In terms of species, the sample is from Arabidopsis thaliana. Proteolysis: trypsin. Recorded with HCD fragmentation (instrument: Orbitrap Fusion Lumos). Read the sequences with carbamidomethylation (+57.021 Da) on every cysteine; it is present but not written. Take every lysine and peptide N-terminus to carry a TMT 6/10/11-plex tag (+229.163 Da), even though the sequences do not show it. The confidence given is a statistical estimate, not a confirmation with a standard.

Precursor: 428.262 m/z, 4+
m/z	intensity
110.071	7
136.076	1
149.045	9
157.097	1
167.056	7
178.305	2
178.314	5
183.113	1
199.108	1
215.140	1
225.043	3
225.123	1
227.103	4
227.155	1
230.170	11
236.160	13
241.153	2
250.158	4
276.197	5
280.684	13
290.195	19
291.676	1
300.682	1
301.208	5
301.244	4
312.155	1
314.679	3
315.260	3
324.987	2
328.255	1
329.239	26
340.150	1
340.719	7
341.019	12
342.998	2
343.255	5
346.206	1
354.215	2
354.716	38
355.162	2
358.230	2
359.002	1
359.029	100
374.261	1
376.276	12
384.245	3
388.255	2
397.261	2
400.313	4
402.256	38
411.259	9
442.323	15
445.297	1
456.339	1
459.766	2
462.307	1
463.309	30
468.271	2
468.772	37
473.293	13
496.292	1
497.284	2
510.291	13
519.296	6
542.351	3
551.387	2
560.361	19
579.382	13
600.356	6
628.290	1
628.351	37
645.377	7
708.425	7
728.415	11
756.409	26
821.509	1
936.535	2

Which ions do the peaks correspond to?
[(376.276, "y1 +K"), (463.309, "y2 +S"), (560.361, "y3 +P"), (280.684, "y3^2+"), (346.206, "y10^4+"), (329.239, "b1 +V"), (442.323, "b2 +L"), (579.382, "b3 +H"), (290.195, "b3^2+"), (708.425, "b4 +E"), (354.716, "b4^2+"), (821.509, "b5 +L"), (411.259, "b5^2+"), (936.535, "b6 +D"), (468.772, "b6^2+"), (519.296, "b7^2+ +T"), (445.297, "y2-H2O"), (542.351, "y3-H2O"), (402.256, "b5-H2O^2+"), (459.766, "b6-H2O^2+"), (510.291, "b7-H2O^2+"), (301.244, "a1"), (551.387, "a3"), (215.140, "internal-TL"), (110.071, "imm. H"), (230.170, "tag ion")]

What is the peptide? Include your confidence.
VLHELDTLPSK [99%]